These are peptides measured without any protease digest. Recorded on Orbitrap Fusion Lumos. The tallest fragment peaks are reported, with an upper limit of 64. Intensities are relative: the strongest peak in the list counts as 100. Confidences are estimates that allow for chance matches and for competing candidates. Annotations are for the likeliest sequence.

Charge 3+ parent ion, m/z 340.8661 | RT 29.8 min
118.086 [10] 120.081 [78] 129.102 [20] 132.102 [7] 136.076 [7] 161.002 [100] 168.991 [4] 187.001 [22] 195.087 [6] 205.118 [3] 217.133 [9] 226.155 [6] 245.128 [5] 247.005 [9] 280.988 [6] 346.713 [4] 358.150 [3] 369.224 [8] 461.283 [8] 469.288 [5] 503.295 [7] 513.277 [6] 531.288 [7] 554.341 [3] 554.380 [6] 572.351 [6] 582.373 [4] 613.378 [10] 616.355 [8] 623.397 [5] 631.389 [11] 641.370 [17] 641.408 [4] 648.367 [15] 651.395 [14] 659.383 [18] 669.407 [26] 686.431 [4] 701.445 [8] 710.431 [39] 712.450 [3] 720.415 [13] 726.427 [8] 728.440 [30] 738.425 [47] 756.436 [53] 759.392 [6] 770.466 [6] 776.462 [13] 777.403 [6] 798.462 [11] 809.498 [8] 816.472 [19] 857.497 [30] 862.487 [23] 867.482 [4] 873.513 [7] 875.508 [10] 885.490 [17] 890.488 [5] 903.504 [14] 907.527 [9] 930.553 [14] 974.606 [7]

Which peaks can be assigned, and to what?
118.086 [y1], 205.118 [y2], 648.367 [y6], 776.462 [y7], 873.513 [y8], 245.128 [b2], 616.355 [b5], 816.472 [b7], 903.504 [b8], 798.462 [b7-H2O], 885.490 [b8-H2O], 217.133 [a2], 875.508 [a8], 469.288 [internal PKSR], 582.373 [internal PKSRL], 669.407 [internal PKSRLS], 120.081 [Imm-F]

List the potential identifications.
  FPKSRLSSV [99%]

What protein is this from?
Protein C-ets-2 (ETS2, P15036), residues 239 to 247.

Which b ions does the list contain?
b2, b5, b7 and b8.